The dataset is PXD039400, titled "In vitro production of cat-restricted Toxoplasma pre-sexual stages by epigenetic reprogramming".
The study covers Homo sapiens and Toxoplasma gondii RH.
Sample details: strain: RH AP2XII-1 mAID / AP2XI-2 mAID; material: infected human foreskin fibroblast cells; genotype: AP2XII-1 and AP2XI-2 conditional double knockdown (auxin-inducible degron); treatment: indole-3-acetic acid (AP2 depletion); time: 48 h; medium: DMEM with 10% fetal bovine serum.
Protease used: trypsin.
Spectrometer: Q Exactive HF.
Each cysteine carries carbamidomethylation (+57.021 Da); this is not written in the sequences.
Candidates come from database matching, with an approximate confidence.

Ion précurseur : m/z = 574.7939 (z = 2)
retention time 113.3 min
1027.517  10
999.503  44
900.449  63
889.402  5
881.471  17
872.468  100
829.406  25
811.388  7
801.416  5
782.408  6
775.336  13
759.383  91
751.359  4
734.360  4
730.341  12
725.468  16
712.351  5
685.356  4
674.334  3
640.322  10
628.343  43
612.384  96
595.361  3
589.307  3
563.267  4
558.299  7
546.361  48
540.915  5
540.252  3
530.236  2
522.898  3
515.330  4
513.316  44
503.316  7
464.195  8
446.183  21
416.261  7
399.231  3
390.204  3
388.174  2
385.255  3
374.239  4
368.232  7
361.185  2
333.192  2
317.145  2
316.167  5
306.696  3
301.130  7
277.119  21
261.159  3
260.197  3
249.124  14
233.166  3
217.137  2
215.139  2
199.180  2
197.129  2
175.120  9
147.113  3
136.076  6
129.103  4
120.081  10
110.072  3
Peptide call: FEIMDGAPIR
Conf.: 99%
Chemical formula: C51H81N13O15S; Precursor mass error: +3.2 ppm; Explained intensity: 39%; Measured neutral mass: 1147.573 Da
Fragment annotation: 120.081 Imm-F | 175.120 y1+ | 249.124 a2+ | 277.119 b2+ | 368.232 y3-NH3+ | 385.255 y3+ | 390.204 b3+ | 513.316 y5+ | 628.343 y6+ | 759.383 y7+ | 872.468 y8+
Likely also present: KEQTADGVAVIPVLQR/3 at m/z 575.33, with 416.261 y3+ | 515.330 y4+ | 612.384 y5+ | 725.468 y6+ | 730.341 b7+ | 829.406 b8+ | 900.449 b9+